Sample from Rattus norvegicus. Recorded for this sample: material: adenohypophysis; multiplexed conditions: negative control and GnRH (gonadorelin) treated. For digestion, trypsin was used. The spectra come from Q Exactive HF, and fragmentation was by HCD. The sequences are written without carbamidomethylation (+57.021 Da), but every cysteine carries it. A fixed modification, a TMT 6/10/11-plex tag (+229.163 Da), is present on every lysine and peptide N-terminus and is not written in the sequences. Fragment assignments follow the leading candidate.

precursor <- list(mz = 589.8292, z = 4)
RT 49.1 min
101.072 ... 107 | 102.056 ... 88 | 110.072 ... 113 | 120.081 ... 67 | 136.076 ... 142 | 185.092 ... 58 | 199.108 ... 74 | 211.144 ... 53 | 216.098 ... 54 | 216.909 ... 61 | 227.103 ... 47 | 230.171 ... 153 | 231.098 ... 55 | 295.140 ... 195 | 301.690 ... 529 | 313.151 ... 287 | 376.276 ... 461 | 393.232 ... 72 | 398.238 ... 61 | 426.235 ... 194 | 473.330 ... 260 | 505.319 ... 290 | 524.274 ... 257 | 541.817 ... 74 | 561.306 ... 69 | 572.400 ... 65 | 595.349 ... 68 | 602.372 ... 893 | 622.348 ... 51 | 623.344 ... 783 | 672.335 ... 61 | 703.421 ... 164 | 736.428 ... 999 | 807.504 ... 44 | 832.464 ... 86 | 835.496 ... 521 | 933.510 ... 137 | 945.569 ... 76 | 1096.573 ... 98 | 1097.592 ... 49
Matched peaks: [(101.072, "imm. Q"), (102.056, "imm. E"), (136.076, "imm. Y"), (185.092, "PS internal"), (199.108, "TP internal"), (216.098, "SQ internal"), (227.103, "PE internal"), (230.171, "cleaved tag"), (231.098, "TE internal"), (295.140, "PSQ-H2O internal"), (301.690, "y3^2+"), (313.151, "PSQ internal"), (376.276, "y1"), (393.232, "b1"), (426.235, "PSQL internal"), (505.319, "y2"), (524.274, "b2"), (595.349, "a3"), (602.372, "y3"), (623.344, "b3"), (703.421, "y4"), (736.428, "b4"), (807.504, "a5"), (832.464, "y5"), (835.496, "b5"), (933.510, "y6"), (1096.573, "y7")]
Rank 1: YMVLVPSQLYTETPEK [99%]
PTMs: only the fixed ones
Error: +3.2 ppm
Share of listed intensity explained: 87%
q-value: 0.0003